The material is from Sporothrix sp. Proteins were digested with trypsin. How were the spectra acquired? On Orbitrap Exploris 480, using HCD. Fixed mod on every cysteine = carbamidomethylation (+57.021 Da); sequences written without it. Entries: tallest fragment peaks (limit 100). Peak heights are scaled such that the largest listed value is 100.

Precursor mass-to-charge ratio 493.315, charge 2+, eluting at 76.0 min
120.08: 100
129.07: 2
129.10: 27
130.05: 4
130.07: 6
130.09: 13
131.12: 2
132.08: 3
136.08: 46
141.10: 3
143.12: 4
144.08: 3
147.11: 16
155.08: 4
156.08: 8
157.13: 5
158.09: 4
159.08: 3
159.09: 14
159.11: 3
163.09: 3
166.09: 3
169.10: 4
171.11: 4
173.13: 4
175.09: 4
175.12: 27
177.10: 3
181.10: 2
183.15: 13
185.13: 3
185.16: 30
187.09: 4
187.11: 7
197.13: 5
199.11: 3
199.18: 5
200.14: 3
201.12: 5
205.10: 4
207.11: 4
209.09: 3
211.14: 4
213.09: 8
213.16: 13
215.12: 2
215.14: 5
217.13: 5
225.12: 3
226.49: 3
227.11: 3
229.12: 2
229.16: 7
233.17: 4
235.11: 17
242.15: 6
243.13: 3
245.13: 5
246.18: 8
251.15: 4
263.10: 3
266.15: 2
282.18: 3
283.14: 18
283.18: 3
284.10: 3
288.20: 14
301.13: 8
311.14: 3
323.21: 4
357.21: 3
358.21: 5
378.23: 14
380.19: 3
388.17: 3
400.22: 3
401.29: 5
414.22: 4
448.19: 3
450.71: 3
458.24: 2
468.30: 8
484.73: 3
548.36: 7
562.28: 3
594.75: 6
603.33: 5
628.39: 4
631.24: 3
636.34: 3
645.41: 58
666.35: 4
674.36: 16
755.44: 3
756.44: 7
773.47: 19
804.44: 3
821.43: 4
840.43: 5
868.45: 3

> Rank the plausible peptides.
1) VLQPFLLR (confidence 99%)

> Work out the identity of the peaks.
[(120.08, "imm F"), (158.09, "y1-17"), (175.12, "y1"), (185.16, "a2"), (213.16, "b2"), (288.20, "y2"), (323.21, "y5^2"), (358.21, "internal PFL"), (401.29, "y3"), (548.36, "y4"), (645.41, "y5"), (756.44, "y6-17"), (773.47, "y6")]

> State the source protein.
Transcriptional regulator (SNF2, A0ABP0BKN8, Sporothrix eucalyptigena), residues 789 to 796 (shared; other genes: 1).

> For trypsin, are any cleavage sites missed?
None present.